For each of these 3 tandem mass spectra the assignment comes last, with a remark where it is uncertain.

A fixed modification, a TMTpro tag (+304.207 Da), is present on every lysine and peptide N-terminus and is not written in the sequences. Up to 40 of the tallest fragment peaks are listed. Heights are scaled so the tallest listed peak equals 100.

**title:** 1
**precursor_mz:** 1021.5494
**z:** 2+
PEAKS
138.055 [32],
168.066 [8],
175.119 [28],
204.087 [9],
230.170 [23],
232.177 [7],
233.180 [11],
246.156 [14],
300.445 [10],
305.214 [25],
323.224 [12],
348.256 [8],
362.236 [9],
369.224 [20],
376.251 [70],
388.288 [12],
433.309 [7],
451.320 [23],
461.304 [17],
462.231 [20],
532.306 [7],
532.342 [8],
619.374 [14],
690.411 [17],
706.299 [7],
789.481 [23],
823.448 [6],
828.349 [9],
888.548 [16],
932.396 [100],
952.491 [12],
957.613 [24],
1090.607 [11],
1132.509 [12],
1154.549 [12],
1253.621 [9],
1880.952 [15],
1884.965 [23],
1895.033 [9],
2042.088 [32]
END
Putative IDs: {"GVASAVVSDEKQDE": 0.99}
PTMs: only the fixed ones | Calculated monoisotopic mass: 2041.0825 Da | Share of listed intensity explained: 31% | Bond coverage: 10 of 13 | Residues the ladder does not order: S8-D9, K11-D13
Peak labels: cleaved tag (305.21), b1 (362.24), a2 (433.31), b2 (461.30), b3 (532.34), b4 (619.37), b5 (690.41), b6 (789.48), y4 (823.45), b7 (888.55), y5 (952.49), b9 (1090.61), y7 (1154.55), y8 (1253.62), b13 (1895.03), p (2042.09)

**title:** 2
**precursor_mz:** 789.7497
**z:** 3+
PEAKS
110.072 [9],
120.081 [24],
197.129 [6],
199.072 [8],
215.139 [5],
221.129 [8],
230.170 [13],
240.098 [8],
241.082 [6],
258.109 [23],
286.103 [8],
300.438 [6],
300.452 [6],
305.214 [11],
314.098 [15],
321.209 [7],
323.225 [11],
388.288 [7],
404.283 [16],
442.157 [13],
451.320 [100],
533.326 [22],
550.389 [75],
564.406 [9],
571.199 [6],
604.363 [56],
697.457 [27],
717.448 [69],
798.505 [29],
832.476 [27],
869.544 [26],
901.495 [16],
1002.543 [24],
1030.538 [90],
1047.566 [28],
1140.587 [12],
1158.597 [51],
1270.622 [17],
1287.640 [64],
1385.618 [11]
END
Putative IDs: {"VEALDS(+79.97)EQEIATFVK": 0.99}
PTMs: phosphorylation on S6 | Calculated monoisotopic mass: 2366.2268 Da | Share of listed intensity explained: 77% | Bond coverage: 11 of 14 | Residues the ladder does not order: S6-E9
Peak labels: Imm-F (120.08), internal EQ-H2O (240.10), internal EQ (258.11), cleaved tag (305.21), b1 (404.28), y1 (451.32), b2 (533.33), y2 (550.39), b3 (604.36), y3 (697.46), b4 (717.45), y4 (798.51), b5 (832.48), y5 (869.54), b6-H3PO4 (901.50), b7-H3PO4 (1030.54), b8-H3PO4 (1158.60), b9-H3PO4 (1287.64), b9 (1385.62)

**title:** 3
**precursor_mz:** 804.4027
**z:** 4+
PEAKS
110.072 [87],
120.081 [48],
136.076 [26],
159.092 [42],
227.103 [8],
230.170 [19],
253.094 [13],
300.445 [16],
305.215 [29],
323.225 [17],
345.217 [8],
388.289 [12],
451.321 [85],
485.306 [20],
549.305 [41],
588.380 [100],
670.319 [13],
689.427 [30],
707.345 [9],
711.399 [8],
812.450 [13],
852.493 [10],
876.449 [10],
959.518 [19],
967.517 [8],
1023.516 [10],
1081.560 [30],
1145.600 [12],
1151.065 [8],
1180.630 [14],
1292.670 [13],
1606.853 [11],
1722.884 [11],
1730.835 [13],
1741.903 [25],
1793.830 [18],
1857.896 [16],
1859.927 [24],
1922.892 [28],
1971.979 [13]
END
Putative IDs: {"PM(+15.99)PETFWFHDGQQIVNDYTHK": 0.80, "P(+15.99)MPETFWFHDGQQIVNDYTHK": 0.15}
The fragments leave the site open.
Peak labels for the leading candidate: Imm-H (110.07), Imm-F (120.08), Imm-Y (136.08), Imm-W (159.09), internal PE (227.10), internal HD (253.09), cleaved tag (305.22), y3^2 (345.22), y1 (451.32), b2-CH4SO (485.31), b2 (549.31), y2 (588.38), y3 (689.43), b4-CH4SO (711.40), b5-CH4SO (812.45), y4 (852.49), b5 (876.45), b6-CH4SO (959.52), y5 (967.52), b6 (1023.52), y6 (1081.56), b7-CH4SO (1145.60), y7 (1180.63), b8-CH4SO (1292.67), y11 (1606.85), b12 (1793.83), b13-CH4SO (1857.90)

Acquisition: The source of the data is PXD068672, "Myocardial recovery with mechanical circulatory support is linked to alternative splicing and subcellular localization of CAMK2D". Origin (species): Homo sapiens. SP3 digestion with Lys-C/trypsin, serial TiO2 then Fe-NTA phosphopeptide enrichment, TMTpro labelling, high-pH reversed-phase fractionation into 12 fractions, nanoLC C18 on Q Exactive HF-X, MS2 by HCD. The proteins underwent trypsin digestion. Analysis was carried out on Q Exactive HF-X. Fragment m/z values are singly charged equivalents where a charge could be assigned, and as recorded otherwise.